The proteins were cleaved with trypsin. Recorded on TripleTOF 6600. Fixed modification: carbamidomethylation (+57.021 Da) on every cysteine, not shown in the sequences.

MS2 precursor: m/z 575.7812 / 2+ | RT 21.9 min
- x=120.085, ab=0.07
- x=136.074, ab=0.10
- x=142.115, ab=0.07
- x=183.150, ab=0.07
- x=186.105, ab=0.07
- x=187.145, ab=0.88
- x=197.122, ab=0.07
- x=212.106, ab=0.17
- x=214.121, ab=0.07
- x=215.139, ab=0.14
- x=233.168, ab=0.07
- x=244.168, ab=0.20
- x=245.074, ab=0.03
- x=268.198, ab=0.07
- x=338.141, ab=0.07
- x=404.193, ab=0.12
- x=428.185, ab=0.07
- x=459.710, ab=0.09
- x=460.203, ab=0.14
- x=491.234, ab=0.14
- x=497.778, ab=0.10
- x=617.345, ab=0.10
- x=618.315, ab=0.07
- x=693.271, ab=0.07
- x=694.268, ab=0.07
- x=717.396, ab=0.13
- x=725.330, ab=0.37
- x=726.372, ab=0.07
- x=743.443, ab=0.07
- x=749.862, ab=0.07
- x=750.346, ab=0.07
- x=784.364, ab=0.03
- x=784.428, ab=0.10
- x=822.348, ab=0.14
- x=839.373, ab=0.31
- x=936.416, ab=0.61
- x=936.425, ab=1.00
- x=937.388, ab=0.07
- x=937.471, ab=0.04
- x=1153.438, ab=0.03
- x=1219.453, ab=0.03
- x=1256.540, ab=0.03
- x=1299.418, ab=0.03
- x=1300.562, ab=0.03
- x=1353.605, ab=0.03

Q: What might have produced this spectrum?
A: TIPNSFSCPK
Posterior probability: 0.99

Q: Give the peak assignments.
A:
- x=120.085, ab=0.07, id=n/a
- x=136.074, ab=0.10, id=n/a
- x=142.115, ab=0.07, id=n/a
- x=183.150, ab=0.07, id=n/a
- x=186.105, ab=0.07, id=n/a
- x=187.145, ab=0.88, id=a2
- x=197.122, ab=0.07, id=n/a
- x=212.106, ab=0.17, id=n/a
- x=214.121, ab=0.07, id=n/a
- x=215.139, ab=0.14, id=b2
- x=233.168, ab=0.07, id=n/a
- x=244.168, ab=0.20, id=y2
- x=245.074, ab=0.03, id=n/a
- x=268.198, ab=0.07, id=n/a
- x=338.141, ab=0.07, id=n/a
- x=404.193, ab=0.12, id=y3
- x=428.185, ab=0.07, id=n/a
- x=459.710, ab=0.09, id=y8-H2O^2
- x=460.203, ab=0.14, id=y8-NH3^2
- x=491.234, ab=0.14, id=y4
- x=497.778, ab=0.10, id=n/a
- x=617.345, ab=0.10, id=n/a
- x=618.315, ab=0.07, id=n/a
- x=693.271, ab=0.07, id=int(PNSFSC)
- x=694.268, ab=0.07, id=n/a
- x=717.396, ab=0.13, id=n/a
- x=725.330, ab=0.37, id=y6
- x=726.372, ab=0.07, id=n/a
- x=743.443, ab=0.07, id=n/a
- x=749.862, ab=0.07, id=n/a
- x=750.346, ab=0.07, id=n/a
- x=784.364, ab=0.03, id=n/a
- x=784.428, ab=0.10, id=n/a
- x=822.348, ab=0.14, id=y7-NH3
- x=839.373, ab=0.31, id=y7
- x=936.416, ab=0.61, id=n/a
- x=936.425, ab=1.00, id=y8
- x=937.388, ab=0.07, id=n/a
- x=937.471, ab=0.04, id=n/a
- x=1153.438, ab=0.03, id=n/a
- x=1219.453, ab=0.03, id=n/a
- x=1256.540, ab=0.03, id=n/a
- x=1299.418, ab=0.03, id=n/a
- x=1300.562, ab=0.03, id=n/a
- x=1353.605, ab=0.03, id=n/a

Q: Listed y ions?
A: y2, y3, y4, y6, y7 and y8.